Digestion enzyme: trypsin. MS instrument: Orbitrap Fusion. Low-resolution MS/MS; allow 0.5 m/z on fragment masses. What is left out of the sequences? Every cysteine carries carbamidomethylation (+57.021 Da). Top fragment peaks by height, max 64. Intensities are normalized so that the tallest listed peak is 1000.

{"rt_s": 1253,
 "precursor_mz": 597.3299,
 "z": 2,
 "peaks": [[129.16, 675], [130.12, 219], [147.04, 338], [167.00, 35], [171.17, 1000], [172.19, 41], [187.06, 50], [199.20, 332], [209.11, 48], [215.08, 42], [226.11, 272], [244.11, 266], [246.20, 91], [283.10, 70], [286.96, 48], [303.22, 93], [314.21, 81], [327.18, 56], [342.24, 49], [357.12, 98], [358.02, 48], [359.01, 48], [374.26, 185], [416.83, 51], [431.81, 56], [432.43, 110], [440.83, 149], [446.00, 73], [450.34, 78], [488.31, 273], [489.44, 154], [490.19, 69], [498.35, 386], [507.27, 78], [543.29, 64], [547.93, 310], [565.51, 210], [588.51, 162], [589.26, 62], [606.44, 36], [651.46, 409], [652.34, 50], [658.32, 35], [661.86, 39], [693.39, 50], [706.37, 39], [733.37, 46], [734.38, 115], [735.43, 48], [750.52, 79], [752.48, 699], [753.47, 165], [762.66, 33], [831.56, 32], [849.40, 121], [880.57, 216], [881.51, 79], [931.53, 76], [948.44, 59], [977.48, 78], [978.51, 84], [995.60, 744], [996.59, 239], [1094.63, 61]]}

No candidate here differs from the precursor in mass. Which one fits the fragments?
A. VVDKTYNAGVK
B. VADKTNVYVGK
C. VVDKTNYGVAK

A

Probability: 99%
Fragment annotation: 147.04 [y1+]; 246.20 [y2+]; 303.22 [y3+]; 374.26 [y4+]; 488.31 [y5+]; 651.46 [y6+]; 752.48 [y7+]; 880.57 [y8+]; 440.83 [y8++]; 995.60 [y9+]; 498.35 [y9++]; 1094.63 [y10+]; 547.93 [y10++]; 199.20 [b2+]; 314.21 [b3+]; 543.29 [b5+]; 706.37 [b6+]; 948.44 [b9+]; 129.16 [y1-H2O+]; 734.38 [y7-H2O+]; 977.48 [y9-H2O+]; 978.51 [y9-NH3+]; 931.53 [b9-NH3+]; 171.17 [a2+]; 588.51 [prec-H2O++]; 652.34 [y6+ iso1]; 753.47 [y7+ iso1]; 881.51 [y8+ iso1]; 996.59 [y9+ iso1]